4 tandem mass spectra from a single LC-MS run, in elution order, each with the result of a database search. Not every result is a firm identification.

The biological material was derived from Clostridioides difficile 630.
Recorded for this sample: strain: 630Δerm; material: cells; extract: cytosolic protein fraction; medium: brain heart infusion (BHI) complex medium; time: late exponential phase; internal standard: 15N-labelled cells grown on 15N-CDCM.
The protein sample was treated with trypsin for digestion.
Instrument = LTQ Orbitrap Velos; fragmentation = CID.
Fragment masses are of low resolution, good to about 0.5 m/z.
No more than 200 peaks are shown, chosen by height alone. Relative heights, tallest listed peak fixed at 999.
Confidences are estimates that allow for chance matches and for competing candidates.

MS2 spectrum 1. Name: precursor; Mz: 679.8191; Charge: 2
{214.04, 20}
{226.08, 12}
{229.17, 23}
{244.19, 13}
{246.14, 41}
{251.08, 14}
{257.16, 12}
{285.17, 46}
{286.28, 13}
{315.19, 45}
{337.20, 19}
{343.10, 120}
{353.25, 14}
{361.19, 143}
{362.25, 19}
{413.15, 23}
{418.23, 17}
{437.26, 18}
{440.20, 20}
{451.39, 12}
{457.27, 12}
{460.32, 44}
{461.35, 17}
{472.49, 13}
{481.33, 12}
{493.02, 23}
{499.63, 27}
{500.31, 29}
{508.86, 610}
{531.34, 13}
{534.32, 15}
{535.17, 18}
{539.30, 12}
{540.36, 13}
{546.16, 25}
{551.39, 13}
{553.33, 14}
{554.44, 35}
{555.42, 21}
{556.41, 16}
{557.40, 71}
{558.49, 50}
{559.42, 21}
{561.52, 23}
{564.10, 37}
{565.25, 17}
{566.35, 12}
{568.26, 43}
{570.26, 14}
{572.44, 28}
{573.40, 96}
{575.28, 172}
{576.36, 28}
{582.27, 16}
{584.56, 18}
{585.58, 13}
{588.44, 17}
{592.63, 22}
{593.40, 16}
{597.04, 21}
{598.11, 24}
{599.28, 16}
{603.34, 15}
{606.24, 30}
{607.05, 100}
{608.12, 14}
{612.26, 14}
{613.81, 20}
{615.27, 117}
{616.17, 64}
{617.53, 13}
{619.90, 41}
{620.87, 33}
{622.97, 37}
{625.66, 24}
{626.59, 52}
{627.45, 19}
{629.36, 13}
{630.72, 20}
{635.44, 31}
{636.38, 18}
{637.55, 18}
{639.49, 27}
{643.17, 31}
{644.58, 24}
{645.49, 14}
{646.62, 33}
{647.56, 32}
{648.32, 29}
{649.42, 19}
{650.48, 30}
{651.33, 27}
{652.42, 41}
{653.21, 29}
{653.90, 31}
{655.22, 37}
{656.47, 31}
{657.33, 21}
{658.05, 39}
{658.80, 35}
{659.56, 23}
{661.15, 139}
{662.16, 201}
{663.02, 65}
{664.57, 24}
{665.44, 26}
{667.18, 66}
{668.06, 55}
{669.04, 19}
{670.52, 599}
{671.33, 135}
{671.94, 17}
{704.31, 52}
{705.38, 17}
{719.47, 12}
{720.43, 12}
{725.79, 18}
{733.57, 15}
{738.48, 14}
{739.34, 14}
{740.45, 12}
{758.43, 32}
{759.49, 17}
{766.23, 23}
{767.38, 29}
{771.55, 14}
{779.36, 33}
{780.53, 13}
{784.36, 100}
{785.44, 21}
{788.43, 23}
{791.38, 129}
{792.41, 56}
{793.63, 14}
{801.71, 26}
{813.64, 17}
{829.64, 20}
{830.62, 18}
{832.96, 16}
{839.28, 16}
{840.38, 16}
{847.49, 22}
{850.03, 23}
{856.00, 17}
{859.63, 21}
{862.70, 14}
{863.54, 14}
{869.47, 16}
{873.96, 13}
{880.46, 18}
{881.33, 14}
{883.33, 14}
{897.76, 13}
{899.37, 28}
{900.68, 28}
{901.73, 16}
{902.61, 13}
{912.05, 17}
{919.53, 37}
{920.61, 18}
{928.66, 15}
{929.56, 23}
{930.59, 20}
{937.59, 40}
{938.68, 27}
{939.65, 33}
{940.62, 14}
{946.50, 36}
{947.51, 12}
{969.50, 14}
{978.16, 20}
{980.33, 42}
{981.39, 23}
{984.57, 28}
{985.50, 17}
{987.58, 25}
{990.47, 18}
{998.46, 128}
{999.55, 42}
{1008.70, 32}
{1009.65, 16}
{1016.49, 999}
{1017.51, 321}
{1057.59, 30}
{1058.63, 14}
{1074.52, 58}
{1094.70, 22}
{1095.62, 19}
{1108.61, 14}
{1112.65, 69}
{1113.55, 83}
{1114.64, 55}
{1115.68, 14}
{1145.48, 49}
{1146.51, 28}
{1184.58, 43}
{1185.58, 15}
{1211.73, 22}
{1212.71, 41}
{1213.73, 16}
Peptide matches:
  GGVEPQSEN[+0.9840]VWR: confident
Calculated mass: 1357.6262 Da
Error: -1.9 ppm
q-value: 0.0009
Taxon: Clostridioides difficile
Precursor neutral mass: 1357.624 Da
Ions assigned: 1016.49 y8, 508.86 y8^2, 670.52 parent-18^2, 1017.51 y8 M+1, 575.28 y4, 361.19 y2, 791.38 y6, 998.46 b10, 343.10 b4, 784.36 b8, 573.40 y9^2, 792.41 y6 M+1, 704.31 y5, 1145.48 y9, 315.19 a4, 460.32 y3, 568.26 b6, 1184.58 b11, 919.53 y7, 655.22 b7, 767.38 b8-17, 899.37 b9, 576.36 y4 M+1, 1146.51 y9 M+1, 785.44 b8 M+1, 440.20 b5, 362.25 y2 M+1, 920.61 y7 M+1, 461.35 y3 M+1, 705.38 y5 M+1, 1185.58 b11 M+1

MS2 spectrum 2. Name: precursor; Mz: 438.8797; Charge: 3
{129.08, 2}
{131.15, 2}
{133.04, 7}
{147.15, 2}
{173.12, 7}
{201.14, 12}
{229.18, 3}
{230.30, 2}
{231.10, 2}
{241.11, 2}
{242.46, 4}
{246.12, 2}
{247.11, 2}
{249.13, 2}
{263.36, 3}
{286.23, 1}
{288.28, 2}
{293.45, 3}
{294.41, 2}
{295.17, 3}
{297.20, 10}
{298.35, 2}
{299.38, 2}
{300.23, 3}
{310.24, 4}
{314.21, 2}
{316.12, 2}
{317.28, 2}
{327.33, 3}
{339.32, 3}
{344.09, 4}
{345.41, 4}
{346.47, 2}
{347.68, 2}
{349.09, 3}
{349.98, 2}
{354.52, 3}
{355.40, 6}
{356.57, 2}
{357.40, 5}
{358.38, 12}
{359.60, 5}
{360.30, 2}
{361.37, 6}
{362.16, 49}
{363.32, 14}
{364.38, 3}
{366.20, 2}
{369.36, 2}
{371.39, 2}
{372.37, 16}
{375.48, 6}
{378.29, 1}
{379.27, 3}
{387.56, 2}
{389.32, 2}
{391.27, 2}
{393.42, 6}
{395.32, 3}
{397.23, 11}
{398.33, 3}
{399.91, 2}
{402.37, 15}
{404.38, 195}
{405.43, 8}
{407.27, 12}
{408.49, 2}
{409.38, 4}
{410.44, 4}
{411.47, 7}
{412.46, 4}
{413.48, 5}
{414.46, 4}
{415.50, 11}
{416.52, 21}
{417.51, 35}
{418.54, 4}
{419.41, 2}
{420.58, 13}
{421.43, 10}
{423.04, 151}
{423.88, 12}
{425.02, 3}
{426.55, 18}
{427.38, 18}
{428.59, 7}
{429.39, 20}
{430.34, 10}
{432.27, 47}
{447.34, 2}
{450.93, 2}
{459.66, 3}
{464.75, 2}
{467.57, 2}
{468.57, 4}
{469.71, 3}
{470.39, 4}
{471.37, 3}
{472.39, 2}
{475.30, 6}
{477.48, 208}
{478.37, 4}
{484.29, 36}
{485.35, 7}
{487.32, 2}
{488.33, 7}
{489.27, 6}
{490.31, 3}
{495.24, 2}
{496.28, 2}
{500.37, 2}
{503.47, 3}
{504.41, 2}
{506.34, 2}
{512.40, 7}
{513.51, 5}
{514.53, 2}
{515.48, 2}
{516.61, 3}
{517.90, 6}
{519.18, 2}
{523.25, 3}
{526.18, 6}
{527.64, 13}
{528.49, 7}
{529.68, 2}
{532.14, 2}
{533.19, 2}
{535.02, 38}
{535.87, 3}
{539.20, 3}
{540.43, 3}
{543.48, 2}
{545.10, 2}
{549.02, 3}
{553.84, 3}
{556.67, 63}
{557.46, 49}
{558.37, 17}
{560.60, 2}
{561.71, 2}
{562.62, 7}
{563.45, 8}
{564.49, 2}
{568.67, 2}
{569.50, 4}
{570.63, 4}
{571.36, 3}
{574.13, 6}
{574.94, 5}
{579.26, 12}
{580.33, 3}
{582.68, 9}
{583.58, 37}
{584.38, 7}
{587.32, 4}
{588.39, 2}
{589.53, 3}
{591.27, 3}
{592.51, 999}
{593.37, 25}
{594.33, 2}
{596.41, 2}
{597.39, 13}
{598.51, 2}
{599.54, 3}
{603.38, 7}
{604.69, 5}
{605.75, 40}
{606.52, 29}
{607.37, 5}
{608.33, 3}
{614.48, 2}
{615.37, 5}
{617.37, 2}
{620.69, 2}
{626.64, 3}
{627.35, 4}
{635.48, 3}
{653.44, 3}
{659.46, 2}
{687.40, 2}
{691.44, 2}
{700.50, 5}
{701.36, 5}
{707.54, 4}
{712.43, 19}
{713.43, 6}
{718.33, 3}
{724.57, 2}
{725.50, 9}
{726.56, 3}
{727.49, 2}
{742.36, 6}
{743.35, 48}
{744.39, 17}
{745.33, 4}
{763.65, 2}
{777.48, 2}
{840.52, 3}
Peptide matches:
  MN[+0.9840]DIKDLSSYK: confident
Calculated mass: 1313.6173 Da
Error: -0.0 ppm
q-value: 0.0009
Taxon: Clostridioides difficile
Precursor neutral mass: 1313.617 Da
Ions assigned: 592.51 y10^2, 477.48 y8^2, 362.16 b3, 535.02 y9^2, 484.29 y4, 416.52 b7^2, 363.32 b3 M+1, 485.35 y4 M+1

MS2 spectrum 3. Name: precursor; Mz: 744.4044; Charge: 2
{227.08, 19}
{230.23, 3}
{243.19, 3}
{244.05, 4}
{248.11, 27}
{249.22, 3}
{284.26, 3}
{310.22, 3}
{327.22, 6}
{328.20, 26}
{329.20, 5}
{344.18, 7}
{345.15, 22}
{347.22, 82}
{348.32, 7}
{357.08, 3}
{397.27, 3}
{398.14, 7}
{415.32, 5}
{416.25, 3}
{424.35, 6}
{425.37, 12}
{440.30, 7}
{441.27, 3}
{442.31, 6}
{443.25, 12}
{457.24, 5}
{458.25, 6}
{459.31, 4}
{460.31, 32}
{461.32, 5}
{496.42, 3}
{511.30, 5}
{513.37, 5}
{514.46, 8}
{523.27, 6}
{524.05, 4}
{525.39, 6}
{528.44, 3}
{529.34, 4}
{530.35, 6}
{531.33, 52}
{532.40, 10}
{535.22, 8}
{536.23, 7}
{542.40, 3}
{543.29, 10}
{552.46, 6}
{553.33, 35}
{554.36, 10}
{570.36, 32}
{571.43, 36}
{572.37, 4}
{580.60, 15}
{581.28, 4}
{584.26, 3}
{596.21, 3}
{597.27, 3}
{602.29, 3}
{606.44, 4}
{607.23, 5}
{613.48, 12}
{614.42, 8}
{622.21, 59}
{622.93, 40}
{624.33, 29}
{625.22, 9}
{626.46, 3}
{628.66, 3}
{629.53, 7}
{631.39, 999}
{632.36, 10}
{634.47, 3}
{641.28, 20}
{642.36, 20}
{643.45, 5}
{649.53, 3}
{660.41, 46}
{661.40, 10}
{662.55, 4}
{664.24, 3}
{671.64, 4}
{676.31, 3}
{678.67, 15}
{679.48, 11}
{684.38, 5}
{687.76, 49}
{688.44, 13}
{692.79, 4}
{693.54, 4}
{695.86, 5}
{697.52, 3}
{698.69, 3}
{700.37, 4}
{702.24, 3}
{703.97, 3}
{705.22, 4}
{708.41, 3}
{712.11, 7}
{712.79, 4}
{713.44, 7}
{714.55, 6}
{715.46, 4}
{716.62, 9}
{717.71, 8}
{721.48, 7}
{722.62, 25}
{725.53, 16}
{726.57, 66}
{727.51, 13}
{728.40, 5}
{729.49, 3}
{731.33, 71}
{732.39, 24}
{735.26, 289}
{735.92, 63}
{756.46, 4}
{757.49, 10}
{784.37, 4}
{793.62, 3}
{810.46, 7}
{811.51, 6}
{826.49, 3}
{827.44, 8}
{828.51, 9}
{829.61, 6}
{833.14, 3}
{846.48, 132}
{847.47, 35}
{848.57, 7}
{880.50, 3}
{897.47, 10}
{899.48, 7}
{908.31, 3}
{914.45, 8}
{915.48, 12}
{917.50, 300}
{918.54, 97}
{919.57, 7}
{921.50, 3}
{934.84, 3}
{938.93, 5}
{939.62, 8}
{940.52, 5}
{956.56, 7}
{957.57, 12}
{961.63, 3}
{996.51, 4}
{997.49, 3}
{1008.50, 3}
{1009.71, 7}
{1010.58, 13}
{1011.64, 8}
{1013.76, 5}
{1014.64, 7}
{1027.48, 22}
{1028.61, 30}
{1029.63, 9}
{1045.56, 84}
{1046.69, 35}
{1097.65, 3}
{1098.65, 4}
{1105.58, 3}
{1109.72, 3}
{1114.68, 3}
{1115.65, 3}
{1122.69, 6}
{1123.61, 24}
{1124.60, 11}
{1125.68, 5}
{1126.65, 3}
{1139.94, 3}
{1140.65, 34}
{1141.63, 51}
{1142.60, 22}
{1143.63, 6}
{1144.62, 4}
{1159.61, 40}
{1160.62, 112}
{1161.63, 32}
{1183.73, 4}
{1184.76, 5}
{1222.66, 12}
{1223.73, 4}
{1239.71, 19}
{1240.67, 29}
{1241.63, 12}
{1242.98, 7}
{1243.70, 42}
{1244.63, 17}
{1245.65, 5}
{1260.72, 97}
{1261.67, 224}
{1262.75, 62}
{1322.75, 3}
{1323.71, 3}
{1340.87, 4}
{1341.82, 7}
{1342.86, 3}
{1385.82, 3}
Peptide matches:
  IITN[+0.9840]QADAEAIVTK: confident
Calculated mass: 1486.7879 Da
Error: +4.3 ppm
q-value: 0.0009
Taxon: Clostridioides difficile
Precursor neutral mass: 1486.794 Da
Ions assigned: 631.39 y12^2, 917.50 y9, 735.26 parent-18^2, 1261.67 y12, 846.48 y8, 1160.62 y11, 918.54 y9 M+1, 1045.56 y10, 347.22 y3, 731.33 y7, 1262.75 y12 M+1, 531.33 y5, 1141.63 b11, 660.41 y6, 1243.70 y12-18, 571.43 b5, 847.47 y8 M+1, 1046.69 y10 M+1, 553.33 b5-18, 460.31 y4, 1161.63 y11 M+1, 1240.67 b12, 624.33 b6-18, 248.11 y2, 328.20 b3, 732.39 y7 M+1, 1123.61 b11-18, 1027.48 y10-18, 1244.63 y12-18 M+1, 1241.63 b12 M+1, 661.40 y6 M+1, 554.36 b5-18 M+1, 532.40 y5 M+1, 625.22 b6-18 M+1, 461.32 y4 M+1, 572.37 b5 M+1

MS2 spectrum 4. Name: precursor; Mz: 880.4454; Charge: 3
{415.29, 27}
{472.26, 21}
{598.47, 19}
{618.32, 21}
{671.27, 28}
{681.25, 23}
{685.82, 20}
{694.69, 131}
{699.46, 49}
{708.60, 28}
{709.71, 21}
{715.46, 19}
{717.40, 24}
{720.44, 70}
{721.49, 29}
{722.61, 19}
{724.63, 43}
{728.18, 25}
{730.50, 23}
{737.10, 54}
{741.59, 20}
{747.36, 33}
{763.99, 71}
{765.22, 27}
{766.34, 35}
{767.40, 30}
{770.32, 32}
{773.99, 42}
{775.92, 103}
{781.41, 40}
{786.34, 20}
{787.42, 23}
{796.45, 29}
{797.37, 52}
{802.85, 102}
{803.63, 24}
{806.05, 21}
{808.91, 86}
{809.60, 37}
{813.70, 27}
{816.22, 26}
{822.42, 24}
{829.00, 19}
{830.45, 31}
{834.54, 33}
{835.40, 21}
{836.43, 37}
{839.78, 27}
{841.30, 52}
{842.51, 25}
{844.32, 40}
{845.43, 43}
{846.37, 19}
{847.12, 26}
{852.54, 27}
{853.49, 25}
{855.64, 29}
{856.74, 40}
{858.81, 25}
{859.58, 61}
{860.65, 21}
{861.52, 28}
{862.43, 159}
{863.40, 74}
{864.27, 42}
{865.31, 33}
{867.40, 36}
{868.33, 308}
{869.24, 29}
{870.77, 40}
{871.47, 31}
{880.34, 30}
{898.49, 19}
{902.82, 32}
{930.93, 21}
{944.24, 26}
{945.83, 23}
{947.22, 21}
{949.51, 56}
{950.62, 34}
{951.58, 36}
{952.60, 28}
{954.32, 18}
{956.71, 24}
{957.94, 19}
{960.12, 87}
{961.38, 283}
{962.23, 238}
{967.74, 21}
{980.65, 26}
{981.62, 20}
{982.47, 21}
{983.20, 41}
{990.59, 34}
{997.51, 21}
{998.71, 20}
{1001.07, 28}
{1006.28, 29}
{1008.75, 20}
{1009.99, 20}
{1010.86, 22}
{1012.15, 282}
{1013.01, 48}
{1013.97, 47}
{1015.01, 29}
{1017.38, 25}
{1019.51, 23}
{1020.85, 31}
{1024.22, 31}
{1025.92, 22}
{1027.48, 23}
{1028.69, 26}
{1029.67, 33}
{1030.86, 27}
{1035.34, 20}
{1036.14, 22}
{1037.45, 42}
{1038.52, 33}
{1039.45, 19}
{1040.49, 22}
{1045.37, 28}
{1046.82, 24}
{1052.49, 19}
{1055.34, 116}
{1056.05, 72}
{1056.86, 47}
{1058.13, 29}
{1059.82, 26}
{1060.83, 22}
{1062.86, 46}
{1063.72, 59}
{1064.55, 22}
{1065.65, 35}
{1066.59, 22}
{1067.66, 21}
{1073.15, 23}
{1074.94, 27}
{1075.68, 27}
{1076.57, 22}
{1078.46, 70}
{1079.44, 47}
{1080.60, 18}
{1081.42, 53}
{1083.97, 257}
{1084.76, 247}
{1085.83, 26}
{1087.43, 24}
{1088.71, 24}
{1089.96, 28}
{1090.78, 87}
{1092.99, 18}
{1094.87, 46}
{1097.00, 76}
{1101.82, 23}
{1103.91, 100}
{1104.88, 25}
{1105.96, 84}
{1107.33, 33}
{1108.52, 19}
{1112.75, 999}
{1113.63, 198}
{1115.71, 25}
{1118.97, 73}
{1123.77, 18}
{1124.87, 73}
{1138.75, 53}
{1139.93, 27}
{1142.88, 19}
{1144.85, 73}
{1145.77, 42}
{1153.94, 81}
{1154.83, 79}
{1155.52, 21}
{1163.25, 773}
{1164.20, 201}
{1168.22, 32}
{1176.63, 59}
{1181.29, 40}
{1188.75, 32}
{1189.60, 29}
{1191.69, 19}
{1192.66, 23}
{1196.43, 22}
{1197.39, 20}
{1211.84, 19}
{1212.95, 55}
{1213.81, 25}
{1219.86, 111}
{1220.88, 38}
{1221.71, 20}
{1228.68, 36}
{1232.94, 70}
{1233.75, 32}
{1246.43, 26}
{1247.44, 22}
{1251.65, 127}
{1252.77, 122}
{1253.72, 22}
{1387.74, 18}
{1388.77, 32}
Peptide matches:
  FMEIVNKFEIPVIEDNPYGDLR at M+1: tentative
Precursor neutral mass: 2638.314 Da (M+1 peak)
Ions assigned: 862.43 b7, 694.69 y12^2, 1251.65 b10, 1252.77 b10 M+1, 960.12 b16^2, 863.40 b7 M+1, 720.44 y6, 1078.46 y9, 949.51 y8, 1079.44 y9 M+1, 950.62 y8 M+1, 721.49 y6 M+1